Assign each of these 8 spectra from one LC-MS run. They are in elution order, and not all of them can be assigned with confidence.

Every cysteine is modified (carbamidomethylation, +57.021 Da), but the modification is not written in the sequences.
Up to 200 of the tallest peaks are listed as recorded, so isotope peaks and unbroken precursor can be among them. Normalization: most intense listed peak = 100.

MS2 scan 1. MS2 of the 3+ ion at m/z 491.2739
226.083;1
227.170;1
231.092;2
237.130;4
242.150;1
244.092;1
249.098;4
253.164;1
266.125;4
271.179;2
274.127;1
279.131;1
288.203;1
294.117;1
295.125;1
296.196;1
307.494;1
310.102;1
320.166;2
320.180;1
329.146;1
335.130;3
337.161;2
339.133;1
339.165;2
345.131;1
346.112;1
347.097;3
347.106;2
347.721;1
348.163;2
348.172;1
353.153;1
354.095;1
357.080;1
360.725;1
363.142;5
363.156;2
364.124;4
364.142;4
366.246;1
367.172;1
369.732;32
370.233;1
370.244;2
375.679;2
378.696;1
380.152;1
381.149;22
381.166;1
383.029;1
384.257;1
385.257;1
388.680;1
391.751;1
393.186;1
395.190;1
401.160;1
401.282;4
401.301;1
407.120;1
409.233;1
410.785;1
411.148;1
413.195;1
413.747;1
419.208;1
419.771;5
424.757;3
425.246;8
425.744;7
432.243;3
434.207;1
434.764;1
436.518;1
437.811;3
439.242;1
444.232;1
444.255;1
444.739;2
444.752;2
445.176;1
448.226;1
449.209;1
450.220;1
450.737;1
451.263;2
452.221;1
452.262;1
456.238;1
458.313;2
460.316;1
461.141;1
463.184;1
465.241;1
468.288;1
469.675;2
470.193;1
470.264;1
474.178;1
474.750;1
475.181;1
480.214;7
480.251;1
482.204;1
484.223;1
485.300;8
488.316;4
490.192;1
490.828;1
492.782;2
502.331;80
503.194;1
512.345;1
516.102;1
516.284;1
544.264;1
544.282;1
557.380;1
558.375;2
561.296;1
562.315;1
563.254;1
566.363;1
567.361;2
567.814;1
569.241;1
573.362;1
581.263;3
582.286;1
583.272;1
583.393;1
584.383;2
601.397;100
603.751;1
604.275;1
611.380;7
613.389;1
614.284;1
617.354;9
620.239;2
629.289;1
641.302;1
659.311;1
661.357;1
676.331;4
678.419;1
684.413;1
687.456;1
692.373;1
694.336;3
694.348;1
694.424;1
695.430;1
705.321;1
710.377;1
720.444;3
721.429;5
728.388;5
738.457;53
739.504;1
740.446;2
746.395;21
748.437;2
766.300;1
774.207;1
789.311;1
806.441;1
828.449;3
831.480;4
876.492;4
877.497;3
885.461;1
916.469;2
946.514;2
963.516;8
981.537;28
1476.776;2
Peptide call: no peptide assigned

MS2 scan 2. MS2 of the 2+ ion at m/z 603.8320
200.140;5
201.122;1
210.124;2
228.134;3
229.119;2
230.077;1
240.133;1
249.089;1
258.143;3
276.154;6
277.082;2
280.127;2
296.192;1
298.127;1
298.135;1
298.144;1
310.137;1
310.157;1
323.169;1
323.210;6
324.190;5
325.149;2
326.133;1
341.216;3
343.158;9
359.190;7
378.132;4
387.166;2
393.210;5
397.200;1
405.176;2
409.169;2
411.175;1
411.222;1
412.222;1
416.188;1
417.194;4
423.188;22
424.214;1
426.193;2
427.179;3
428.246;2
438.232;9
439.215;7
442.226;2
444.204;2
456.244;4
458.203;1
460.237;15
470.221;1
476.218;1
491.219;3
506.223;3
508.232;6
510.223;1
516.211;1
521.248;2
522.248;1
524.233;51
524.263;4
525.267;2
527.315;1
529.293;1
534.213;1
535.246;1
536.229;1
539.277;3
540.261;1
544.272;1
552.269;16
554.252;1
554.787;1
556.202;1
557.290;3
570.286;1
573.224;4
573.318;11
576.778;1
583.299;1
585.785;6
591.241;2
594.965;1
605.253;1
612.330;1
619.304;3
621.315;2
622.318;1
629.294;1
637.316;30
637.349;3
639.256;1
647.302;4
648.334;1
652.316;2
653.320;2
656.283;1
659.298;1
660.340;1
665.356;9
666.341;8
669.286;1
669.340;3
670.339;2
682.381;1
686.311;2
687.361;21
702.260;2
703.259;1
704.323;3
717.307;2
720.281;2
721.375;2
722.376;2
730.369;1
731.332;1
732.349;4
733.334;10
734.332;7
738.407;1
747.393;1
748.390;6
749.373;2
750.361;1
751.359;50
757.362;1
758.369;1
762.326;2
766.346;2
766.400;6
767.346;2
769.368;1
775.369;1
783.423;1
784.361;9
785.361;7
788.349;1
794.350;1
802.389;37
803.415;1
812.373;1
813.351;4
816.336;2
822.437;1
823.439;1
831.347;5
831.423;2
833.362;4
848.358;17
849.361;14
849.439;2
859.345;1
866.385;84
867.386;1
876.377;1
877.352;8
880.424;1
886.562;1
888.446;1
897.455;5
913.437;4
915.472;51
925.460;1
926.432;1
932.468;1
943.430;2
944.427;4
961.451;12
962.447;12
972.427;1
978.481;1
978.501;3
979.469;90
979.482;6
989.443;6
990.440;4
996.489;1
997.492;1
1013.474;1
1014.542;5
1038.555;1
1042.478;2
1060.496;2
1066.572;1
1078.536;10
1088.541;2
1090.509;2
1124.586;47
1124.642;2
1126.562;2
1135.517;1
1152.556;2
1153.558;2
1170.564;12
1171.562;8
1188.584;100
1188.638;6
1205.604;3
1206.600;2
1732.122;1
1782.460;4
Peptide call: unknown
A peptide near this m/z would explain some peaks: QVLDNLTM[+15.9949]EK [z=2] - b2 at 228.13 | y2 at 276.15 | b3 at 341.22 | y3 at 423.19 | b4 at 456.24 | b5 at 570.29 | y8 at 979.48 | b9 at 1060.50

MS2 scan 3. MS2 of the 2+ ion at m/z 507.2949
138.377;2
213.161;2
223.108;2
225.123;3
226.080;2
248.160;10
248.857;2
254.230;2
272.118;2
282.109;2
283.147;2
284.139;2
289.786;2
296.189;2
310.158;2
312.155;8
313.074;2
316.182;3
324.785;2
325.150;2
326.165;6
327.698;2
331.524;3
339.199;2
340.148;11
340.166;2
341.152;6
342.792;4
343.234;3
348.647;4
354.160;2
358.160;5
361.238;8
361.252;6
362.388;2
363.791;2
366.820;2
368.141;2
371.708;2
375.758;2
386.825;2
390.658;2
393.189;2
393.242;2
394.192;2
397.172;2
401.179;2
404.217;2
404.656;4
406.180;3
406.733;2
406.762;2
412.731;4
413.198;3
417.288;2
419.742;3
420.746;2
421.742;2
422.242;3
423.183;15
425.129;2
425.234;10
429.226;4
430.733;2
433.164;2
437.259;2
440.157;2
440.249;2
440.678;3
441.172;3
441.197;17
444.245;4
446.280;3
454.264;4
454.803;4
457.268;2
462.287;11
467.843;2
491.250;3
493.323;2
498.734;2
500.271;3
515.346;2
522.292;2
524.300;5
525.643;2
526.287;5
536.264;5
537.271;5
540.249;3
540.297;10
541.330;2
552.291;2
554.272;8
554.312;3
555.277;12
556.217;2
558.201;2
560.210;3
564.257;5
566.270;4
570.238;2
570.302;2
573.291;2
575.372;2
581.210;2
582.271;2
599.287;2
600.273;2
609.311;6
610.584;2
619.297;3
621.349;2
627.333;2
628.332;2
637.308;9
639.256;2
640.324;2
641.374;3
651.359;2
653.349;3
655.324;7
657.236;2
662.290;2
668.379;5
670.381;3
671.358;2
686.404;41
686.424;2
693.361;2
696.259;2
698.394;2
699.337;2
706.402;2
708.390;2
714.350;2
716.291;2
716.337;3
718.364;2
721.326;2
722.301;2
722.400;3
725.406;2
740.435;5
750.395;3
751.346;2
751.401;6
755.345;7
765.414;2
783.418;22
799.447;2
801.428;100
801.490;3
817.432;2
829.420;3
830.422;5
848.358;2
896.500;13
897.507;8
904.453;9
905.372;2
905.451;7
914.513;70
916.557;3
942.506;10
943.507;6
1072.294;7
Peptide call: unassigned

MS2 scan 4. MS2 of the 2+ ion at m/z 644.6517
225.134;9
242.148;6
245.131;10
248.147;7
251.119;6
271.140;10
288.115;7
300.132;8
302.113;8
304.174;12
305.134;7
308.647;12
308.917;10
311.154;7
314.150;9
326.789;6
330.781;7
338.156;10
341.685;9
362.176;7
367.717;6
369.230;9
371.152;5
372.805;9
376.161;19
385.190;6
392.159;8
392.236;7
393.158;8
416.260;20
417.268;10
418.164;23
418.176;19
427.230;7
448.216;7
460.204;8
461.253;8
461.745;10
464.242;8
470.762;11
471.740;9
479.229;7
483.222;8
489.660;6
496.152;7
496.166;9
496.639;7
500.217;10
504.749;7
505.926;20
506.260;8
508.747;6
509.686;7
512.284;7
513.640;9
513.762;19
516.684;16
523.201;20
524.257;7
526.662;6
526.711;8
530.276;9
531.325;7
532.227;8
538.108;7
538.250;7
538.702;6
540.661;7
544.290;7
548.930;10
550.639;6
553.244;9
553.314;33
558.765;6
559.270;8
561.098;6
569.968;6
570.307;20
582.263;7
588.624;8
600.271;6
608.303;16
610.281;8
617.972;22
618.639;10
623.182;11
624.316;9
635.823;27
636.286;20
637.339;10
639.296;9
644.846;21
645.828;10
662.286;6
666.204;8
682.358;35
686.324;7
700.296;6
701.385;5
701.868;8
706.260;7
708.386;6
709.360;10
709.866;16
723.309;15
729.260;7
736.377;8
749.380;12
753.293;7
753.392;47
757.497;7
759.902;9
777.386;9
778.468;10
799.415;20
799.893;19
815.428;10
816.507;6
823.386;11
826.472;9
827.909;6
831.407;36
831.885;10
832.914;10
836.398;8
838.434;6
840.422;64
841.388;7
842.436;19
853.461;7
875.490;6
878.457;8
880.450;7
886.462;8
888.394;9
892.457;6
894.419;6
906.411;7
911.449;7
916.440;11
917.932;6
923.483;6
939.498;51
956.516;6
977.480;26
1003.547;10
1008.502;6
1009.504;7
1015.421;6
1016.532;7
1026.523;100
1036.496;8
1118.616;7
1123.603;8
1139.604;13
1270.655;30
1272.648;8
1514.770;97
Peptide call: no reliable match
A peptide near this m/z would explain some peaks: NGVM[+15.9949]PFMLSVSAEHLQR [z=3] - b3 at 271.14 | y3 at 416.26 | b4 at 418.18 | y8 at 939.50 | y11 at 1270.66 | y13 at 1514.77

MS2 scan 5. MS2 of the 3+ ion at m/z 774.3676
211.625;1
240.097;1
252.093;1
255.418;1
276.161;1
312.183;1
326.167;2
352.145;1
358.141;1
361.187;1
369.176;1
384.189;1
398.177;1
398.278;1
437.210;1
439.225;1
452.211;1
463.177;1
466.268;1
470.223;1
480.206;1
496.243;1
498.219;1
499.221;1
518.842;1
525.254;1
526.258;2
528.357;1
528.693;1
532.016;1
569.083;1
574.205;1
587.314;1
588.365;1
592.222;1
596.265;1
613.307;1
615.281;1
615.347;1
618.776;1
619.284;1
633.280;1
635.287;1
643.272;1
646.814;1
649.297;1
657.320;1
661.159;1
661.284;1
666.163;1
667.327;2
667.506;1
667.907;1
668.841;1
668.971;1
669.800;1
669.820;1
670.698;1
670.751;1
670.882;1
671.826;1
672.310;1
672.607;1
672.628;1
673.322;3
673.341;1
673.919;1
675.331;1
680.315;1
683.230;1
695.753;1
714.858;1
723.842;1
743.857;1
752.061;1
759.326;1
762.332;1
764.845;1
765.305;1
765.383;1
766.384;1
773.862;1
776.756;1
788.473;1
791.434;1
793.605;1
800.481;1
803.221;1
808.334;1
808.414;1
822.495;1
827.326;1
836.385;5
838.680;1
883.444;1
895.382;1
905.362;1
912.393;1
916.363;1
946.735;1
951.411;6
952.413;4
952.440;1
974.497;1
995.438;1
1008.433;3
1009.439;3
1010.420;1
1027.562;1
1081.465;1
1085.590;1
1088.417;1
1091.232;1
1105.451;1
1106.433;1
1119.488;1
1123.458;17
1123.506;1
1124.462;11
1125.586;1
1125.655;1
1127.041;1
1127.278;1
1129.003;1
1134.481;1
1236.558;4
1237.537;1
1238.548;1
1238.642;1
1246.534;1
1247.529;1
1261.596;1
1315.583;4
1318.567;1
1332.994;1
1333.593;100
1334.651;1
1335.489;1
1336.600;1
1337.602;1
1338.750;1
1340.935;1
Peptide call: no confident match

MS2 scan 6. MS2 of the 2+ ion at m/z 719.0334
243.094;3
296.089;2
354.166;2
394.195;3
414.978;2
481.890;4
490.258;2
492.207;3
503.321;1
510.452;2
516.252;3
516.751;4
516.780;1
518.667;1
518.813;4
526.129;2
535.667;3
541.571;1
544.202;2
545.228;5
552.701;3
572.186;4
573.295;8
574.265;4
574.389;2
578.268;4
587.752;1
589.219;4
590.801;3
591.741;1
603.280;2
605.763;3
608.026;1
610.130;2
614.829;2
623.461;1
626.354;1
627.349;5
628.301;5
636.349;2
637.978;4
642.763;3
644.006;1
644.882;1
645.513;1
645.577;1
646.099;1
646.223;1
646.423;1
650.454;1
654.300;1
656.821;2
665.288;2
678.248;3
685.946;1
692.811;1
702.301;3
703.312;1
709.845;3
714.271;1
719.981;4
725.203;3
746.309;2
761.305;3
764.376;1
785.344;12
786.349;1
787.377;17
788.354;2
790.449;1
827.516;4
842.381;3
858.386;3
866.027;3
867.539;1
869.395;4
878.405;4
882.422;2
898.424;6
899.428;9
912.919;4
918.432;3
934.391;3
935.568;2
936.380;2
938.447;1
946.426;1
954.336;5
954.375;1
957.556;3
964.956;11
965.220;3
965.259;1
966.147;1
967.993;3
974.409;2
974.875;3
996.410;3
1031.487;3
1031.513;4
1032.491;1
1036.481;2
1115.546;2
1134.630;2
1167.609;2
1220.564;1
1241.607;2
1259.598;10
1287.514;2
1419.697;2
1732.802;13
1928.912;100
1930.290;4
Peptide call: none found

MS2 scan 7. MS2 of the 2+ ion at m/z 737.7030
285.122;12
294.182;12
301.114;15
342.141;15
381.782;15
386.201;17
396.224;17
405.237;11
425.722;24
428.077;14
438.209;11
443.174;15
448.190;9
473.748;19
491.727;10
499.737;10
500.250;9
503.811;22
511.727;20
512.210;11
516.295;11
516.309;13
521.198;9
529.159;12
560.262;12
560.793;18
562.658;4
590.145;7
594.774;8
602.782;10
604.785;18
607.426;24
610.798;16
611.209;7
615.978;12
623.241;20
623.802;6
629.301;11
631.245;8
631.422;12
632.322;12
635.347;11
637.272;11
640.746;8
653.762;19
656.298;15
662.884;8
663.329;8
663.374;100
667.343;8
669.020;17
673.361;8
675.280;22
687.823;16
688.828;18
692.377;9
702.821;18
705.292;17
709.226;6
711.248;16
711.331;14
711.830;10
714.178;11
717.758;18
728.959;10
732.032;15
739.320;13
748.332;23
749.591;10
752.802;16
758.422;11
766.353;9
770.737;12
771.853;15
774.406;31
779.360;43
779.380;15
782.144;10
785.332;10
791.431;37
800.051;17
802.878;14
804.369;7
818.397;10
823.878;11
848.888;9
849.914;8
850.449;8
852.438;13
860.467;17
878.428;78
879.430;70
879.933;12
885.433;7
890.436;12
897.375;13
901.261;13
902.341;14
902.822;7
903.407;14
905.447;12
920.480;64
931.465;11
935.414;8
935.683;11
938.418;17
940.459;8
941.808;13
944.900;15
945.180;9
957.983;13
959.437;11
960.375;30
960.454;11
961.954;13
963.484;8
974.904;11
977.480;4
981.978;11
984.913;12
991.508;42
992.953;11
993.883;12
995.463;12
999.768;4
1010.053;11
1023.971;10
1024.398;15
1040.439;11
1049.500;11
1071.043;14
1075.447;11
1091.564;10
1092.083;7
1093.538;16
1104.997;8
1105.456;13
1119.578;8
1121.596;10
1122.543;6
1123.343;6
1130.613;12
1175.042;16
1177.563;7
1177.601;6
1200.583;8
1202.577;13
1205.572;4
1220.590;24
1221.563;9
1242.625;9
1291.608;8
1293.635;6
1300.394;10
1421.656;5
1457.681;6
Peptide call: no confident match

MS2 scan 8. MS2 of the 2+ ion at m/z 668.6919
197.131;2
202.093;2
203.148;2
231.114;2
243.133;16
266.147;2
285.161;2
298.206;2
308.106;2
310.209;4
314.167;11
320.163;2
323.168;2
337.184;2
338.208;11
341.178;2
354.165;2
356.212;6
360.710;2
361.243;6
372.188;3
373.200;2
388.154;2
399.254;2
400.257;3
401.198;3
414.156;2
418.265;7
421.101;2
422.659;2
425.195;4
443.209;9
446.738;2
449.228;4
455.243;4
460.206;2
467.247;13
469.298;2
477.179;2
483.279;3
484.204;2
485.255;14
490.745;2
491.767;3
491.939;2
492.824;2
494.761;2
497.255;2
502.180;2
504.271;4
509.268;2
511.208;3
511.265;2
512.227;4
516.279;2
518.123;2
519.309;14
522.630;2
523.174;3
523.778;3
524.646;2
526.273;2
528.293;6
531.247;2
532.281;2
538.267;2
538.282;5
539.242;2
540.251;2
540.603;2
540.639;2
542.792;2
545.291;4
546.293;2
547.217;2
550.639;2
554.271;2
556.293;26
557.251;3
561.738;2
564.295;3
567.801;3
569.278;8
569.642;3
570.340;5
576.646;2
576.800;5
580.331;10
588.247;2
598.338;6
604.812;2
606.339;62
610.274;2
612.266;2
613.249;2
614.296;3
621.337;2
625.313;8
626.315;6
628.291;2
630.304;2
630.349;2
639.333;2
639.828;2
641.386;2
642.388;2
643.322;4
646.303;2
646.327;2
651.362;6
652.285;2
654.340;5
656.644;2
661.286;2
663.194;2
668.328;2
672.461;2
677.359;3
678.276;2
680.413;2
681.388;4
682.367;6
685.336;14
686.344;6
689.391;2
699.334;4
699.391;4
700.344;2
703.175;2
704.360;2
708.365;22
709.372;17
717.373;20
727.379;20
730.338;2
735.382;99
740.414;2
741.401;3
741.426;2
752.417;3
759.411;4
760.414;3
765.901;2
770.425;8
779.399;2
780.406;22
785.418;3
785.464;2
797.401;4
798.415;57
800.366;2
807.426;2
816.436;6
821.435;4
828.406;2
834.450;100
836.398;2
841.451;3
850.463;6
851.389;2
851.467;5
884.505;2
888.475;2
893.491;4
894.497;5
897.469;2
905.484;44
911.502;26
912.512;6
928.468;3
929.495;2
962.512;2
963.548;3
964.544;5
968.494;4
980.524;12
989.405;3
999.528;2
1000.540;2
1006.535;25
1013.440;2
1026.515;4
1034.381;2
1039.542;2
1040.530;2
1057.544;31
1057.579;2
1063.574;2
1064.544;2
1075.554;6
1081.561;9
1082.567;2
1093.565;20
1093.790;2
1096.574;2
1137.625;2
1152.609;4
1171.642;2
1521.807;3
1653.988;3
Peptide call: none found

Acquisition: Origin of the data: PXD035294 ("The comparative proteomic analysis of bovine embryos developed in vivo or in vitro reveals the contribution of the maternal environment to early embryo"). Material from Bos taurus was analysed. The study compares the proteome of bovine embryos developed in vivo (recovered from superovulated, inseminated donors) with embryos produced in vitro, to assess the maternal contribution to early development. Pools of 4 grade-1 embryos at five stages (4-6 cell, 8-12 cell, morula, compact morula, blastocyst) were analysed by label-free quantitative nanoLC-MS/MS, with 3-4 pools per origin and stage. Recorded for this sample: material: pool of 4 embryos; time: 4-6 cell stage. The protease used was trypsin. Data were collected on timsTOF.